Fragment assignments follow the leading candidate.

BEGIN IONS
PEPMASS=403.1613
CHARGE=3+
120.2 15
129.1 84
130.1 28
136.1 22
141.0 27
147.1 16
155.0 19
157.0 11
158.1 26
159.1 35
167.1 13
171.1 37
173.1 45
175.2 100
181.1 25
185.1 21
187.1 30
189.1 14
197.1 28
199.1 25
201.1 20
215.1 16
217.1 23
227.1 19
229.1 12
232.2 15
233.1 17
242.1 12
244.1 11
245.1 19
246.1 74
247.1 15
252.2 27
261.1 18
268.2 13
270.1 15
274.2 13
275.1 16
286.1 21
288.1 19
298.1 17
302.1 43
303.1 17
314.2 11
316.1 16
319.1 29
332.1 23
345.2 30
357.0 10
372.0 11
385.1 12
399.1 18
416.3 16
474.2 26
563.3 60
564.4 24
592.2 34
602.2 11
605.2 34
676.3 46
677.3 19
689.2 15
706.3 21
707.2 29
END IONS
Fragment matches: [(175.2, "y_1"), (345.2, "b_3-H3PO4"), (173.1, "b_3-H3PO4 2+"), (605.2, "b_5-H3PO4"), (676.3, "b_6-H3PO4"), (677.3, "b_6-H3PO4 iso1")]
Top candidate: KS[+79.9663]M[+15.9949]EMAQMR [likely]; else KS[+79.9663]MEM[+15.9949]AQMR [unlikely]
The fragments leave the site open.
Observed mass: 1206.462 Da

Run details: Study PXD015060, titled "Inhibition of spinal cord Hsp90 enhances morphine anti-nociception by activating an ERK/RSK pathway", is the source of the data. Species: Mus musculus. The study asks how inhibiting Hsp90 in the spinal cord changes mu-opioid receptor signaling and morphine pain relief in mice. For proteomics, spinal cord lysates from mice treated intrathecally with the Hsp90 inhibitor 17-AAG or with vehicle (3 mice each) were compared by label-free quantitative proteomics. Sample conditions: material: spinal cord lysate; extract: SDS-PAGE gel slice, in-gel trypsin digest. The spectra were recorded on Orbitrap Fusion Lumos. MS2 resolution: low (0.5 m/z tolerance).